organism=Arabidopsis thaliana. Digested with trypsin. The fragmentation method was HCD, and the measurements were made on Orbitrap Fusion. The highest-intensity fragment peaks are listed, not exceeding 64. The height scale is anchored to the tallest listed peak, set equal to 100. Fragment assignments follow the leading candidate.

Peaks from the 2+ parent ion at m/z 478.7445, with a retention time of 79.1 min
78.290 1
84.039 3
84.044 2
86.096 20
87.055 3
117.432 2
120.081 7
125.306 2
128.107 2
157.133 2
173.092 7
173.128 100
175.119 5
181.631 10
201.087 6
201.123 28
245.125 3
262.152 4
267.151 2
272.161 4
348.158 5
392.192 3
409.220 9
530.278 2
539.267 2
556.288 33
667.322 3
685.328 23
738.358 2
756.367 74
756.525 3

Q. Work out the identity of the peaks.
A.
| m/z | ion |
|---|---|
| 175.119 | y1 +R |
| 262.152 | y2 +S |
| 409.220 | y3 +F |
| 556.288 | y4 +F |
| 685.328 | y5 +E |
| 756.367 | y6 +A |
| 201.123 | b2 +SL |
| 272.161 | b3 +A |
| 245.125 | y2-NH3 |
| 392.192 | y3-NH3 |
| 539.267 | y4-NH3 |
| 667.322 | y5-H2O |
| 738.358 | y6-H2O |
| 173.128 | a2 |
| 173.092 | internal AE-CO |
| 201.087 | internal AE |
| 348.158 | internal AEF |
| 84.044 | Imm-E-H2O |
| 86.096 | Imm-L/I |
| 120.081 | Imm-F |

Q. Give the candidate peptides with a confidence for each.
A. SLAEFFSR
Certainty: very high, 99%

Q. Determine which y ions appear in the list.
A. y1, y2, y3, y4, y5 and y6.

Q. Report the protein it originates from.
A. PRA1 family protein A3 (PRA1A3, Q8W115), residues 26 to 33; it is shared, with other genes numbering 2.